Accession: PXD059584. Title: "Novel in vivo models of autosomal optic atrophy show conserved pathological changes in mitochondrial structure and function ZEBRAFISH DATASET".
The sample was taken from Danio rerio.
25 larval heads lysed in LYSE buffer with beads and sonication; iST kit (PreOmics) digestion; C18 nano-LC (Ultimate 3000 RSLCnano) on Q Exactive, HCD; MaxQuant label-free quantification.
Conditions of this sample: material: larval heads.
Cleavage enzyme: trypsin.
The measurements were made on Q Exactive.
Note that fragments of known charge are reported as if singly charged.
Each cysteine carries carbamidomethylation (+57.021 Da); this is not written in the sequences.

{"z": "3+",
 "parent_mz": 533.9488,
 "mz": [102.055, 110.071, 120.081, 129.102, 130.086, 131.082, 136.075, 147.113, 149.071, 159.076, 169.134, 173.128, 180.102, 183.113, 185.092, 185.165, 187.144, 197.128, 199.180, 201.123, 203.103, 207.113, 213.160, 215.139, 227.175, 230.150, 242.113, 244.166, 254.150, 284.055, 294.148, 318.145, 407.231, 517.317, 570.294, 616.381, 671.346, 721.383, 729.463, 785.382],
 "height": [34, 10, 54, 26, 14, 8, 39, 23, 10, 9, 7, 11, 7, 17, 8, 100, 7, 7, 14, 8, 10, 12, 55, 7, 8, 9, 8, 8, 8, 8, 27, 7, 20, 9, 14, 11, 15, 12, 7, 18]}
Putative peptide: VLISATTENTYLM(+15.99)K (very strong)
Modified residues: oxidation on M13; Chemical formula: C70H118N16O24S; Share of listed intensity explained: 73%; Neutral mass: 1598.825 Da; Stretches of unproven order: V1-L2, I3-E8
Interpreted peaks:
m/z 147.113: y1
m/z 294.148: y2
m/z 407.231: y3
m/z 570.294: y4
m/z 671.346: y5
m/z 785.382: y6
m/z 213.160: b2
m/z 129.102: y1-H2O
m/z 130.086: y1-NH3
m/z 230.150: y2-CH4SO
m/z 721.383: y6-CH4SO
m/z 185.165: a2
m/z 131.082: int SA-CO
m/z 159.076: int SA
m/z 173.128: int IS-CO
m/z 183.113: int IS-H2O
m/z 185.092: int TT-H2O
m/z 199.180: int LI-CO
m/z 201.123: int IS
m/z 203.103: int TT
m/z 227.175: int LI
m/z 102.055: immonium E
m/z 136.075: immonium Y